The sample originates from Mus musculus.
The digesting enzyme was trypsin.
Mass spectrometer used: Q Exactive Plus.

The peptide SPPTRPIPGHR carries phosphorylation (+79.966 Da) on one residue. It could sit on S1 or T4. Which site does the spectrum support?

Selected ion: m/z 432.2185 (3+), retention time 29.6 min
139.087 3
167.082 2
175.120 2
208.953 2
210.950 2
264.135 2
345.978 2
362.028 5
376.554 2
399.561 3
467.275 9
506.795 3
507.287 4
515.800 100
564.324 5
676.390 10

It is on S1, making the peptide S[Phospho]PPTRPIPGHR. Placement on S1 fits y8++ at 467.275, y9++ at 515.800 and y10++ at 564.324; placement on T4 does not.

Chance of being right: 0.99
Annotated peaks:
* 167.082 = b2-H3PO4+
* 175.120 = y1+
* 264.135 = b3-H3PO4+
* 376.554 = y10+++
* 399.561 = parent-H3PO4+++
* 467.275 = y8++
* 506.795 = y9-H2O++
* 507.287 = y9-NH3++
* 515.800 = y9++
* 564.324 = y10++
* 676.390 = y6+